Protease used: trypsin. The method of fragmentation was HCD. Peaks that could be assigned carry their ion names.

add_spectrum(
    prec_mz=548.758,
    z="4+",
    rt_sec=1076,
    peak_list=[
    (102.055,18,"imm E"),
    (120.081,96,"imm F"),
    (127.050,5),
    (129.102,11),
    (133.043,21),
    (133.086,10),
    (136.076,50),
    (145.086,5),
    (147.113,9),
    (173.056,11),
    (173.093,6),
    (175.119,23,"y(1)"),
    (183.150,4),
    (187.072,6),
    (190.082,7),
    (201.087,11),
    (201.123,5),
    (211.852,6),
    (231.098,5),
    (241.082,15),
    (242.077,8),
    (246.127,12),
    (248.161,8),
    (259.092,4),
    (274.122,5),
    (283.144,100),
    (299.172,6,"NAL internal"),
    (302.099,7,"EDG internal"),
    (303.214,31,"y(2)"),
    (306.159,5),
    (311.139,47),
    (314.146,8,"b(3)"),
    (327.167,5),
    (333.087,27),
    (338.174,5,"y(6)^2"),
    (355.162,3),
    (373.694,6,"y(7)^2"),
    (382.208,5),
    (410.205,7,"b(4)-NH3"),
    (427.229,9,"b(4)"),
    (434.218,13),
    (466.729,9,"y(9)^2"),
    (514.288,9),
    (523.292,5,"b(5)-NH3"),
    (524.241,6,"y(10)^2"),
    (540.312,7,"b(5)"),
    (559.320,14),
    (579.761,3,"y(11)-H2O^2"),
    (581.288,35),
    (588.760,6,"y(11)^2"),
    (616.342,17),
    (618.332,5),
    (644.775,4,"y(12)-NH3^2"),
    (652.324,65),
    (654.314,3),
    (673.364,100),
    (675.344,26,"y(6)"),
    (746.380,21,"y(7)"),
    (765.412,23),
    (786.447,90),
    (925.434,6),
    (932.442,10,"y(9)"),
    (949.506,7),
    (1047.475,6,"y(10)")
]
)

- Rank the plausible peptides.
  QNALLFAEEEDGEAGAEDKR [99%]

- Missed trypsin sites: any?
  1 in total, after K19.

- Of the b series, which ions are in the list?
  b3, b4 and b5.

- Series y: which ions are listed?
  y1, y2, y6, y7, y9, y10 and y11.

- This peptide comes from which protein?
  Neurosecretory protein VGF (VGF, O15240, Homo sapiens), residues 400 to 419 (other genes whose proteins hold it: 1).